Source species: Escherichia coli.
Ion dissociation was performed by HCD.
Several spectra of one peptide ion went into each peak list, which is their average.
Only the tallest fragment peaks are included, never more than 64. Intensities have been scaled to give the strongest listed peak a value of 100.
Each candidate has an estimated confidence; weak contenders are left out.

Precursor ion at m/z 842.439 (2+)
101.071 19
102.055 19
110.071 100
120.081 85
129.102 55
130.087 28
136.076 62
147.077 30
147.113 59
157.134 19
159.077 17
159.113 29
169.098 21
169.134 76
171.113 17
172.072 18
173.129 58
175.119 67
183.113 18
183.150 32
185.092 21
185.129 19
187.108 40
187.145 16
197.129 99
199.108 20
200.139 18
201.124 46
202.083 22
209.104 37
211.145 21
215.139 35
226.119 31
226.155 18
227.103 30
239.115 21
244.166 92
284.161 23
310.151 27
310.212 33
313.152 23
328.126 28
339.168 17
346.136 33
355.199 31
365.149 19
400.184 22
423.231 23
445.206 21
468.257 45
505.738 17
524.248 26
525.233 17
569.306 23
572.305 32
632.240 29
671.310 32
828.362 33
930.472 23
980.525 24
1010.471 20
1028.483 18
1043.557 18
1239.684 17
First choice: VSGNSPVIFDVTHALQ
Confidence: 0.90
Calculated monoisotopic mass: 1682.8628 Da
Intensity explained: 34%
Cleavages seen: 7 of 15
Source protein: 2-dehydro-3-deoxyphosphooctonate aldolase (kdsA, P0A715)
Position in protein: 190-205
Species: Escherichia coli
Residues the ladder does not order: V1-S2, G3-S5, P6-V7, F9-V11, H13-L15
Peak identities: 147.08 -> y1 +Q, 468.26 -> y4 +HAL, 569.31 -> y5 +T, 930.47 -> y8 +FDV, 1043.56 -> y9 +I, 1239.68 -> y11 +PV, 187.11 -> b2 +VS, 445.21 -> b5 +GNS, 169.10 -> b2-H2O, 226.12 -> b3-H2O, 524.25 -> b6-H2O, 525.23 -> b6-NH3, 159.11 -> a2, 284.16 -> internal-SPV, 310.15 -> internal-THA, 310.21 -> internal-PVI, 346.14 -> internal-SGNS, 423.23 -> internal-THAL, 572.31 -> internal-PVIFD, 101.07 -> immonium Q, 110.07 -> immonium H, 120.08 -> immonium F